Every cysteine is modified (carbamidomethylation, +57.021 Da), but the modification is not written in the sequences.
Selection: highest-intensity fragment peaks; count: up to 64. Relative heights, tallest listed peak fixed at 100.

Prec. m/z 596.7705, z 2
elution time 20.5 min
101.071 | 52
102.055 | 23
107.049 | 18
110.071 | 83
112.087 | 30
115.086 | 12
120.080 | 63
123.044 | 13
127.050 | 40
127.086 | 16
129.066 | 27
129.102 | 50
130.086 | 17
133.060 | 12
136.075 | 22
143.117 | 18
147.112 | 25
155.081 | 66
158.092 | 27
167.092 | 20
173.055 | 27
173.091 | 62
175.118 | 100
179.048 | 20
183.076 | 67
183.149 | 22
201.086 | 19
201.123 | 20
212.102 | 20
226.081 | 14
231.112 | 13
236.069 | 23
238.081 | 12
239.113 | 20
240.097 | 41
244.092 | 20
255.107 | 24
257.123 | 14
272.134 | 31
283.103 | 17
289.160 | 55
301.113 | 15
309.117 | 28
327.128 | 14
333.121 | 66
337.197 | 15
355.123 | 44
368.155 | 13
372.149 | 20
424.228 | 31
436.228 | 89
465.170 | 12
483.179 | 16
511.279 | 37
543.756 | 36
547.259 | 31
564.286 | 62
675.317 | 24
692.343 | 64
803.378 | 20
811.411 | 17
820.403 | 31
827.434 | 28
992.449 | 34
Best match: EAGDQQQFNR
ID confidence: high, 99%
Alternatives: none
Molecular formula: C48H73N17O19 | Calculated monoisotopic mass: 1191.5269 Da | Precursor error: -0.3 ppm | Backbone bonds with an ion: 7 of 9 | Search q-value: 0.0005 | Order taken from the database: E1-A2, G3-D4
Peaks accounted for:
101.071 | 52 (imm(Q))
102.055 | 23 (a1)
107.049 | 18 (unassigned)
110.071 | 83 (unassigned)
112.087 | 30 (imm(R-NH3))
115.086 | 12 (unassigned)
120.080 | 63 (imm(F))
123.044 | 13 (unassigned)
127.050 | 40 (unassigned)
127.086 | 16 (unassigned)
129.066 | 27 (AG internal)
129.102 | 50 (unassigned)
130.086 | 17 (unassigned)
133.060 | 12 (unassigned)
136.075 | 22 (unassigned)
143.117 | 18 (unassigned)
147.112 | 25 (unassigned)
155.081 | 66 (unassigned)
158.092 | 27 (y1-NH3)
167.092 | 20 (unassigned)
173.055 | 27 (GD internal)
173.091 | 62 (a2)
175.118 | 100 (y1)
179.048 | 20 (unassigned)
183.076 | 67 (b2-H2O)
183.149 | 22 (unassigned)
201.086 | 19 (b2)
201.123 | 20 (unassigned)
212.102 | 20 (unassigned)
226.081 | 14 (unassigned)
231.112 | 13 (unassigned)
236.069 | 23 (unassigned)
238.081 | 12 (unassigned)
239.113 | 20 (unassigned)
240.097 | 41 (b3-H2O)
244.092 | 20 (DQ internal)
255.107 | 24 (unassigned)
257.123 | 14 (QQ internal)
272.134 | 31 (y2-NH3)
283.103 | 17 (unassigned)
289.160 | 55 (y2)
301.113 | 15 (GDQ internal)
309.117 | 28 (unassigned)
327.128 | 14 (unassigned)
333.121 | 66 (unassigned)
337.197 | 15 (unassigned)
355.123 | 44 (b4-H2O)
368.155 | 13 (unassigned)
372.149 | 20 (DQQ internal)
424.228 | 31 (unassigned)
436.228 | 89 (y3)
465.170 | 12 (unassigned)
483.179 | 16 (b5-H2O)
511.279 | 37 (unassigned)
543.756 | 36 (unassigned)
547.259 | 31 (y4-NH3)
564.286 | 62 (y4)
675.317 | 24 (y5-NH3)
692.343 | 64 (y5)
803.378 | 20 (y6-NH3)
811.411 | 17 (unassigned)
820.403 | 31 (y6)
827.434 | 28 (unassigned)
992.449 | 34 (y8)

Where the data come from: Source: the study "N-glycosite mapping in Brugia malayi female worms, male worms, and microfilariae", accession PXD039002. Organism: Brugia malayi. Sample conditions: material: microfilariae; time: microfilariae; treatment: PNGase F deglycosylation in 18O water; extract: total tryptic peptides (no enrichment). Enzyme: trypsin. MS2 spectra: HCD, acquired on Q Exactive.